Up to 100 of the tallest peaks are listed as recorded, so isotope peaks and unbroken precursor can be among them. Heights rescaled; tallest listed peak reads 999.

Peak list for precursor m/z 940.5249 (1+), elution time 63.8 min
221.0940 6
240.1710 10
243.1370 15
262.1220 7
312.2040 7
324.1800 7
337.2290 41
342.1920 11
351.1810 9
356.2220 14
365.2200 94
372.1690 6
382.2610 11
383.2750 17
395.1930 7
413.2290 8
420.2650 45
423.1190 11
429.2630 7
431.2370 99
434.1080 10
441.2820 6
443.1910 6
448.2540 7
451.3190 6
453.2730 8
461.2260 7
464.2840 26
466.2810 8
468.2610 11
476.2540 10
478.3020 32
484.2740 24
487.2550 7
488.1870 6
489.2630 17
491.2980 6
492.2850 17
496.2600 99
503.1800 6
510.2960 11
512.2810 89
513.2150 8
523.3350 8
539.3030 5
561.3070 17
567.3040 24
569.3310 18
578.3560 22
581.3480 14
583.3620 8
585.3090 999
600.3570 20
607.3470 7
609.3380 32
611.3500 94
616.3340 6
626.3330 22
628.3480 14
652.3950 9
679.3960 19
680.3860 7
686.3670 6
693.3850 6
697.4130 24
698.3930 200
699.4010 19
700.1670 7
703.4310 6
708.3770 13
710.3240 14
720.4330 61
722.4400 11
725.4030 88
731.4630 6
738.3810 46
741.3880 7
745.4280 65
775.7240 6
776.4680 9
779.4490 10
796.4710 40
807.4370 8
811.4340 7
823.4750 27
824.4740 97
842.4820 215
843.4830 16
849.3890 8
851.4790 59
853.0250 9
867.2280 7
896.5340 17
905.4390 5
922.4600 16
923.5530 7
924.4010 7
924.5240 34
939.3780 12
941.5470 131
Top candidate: LELPGPLMA
Reliability: 99%
Other contenders: none found
Molecular formula: C43H73N9O12S
Intensity explained: 50%
Bond coverage: 7 of 8
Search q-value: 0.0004
Protein's organism: Homo sapiens
Precursor neutral mass: 939.518 Da
Ion assignments:
m/z 221.0940: y2
m/z 243.1370: b2
m/z 342.1920: int PLM
m/z 356.2220: b3
m/z 365.2200: int LPGP
m/z 413.2290: y4-H2O
m/z 431.2370: y4
m/z 453.2730: b4
m/z 492.2850: b5-H2O
m/z 496.2600: int PGPLM
m/z 510.2960: b5
m/z 585.3090: y6
m/z 607.3470: b6
m/z 698.3930: y7
m/z 699.4010: y7 M+1
m/z 720.4330: b7
m/z 823.4750: a8
m/z 851.4790: b8

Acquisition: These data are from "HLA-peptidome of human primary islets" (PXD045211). The sample originates from Homo sapiens. The study asks how interferon-alpha changes the HLA class I peptide repertoire presented by pancreatic beta cells, relevant to type 1 diabetes. This dataset holds the validation arm: HLA-I-bound peptides eluted from untreated primary human islet preparations from two non-diabetic donors, each injected twice. Sample details: material: pancreatic islets; clinical group: non-diabetic donor; treatment: none (untreated); extract: HLA class I-bound peptides (W6/32 immunoprecipitation). Protease digestion: not performed. The spectra were recorded on timsTOF SCP.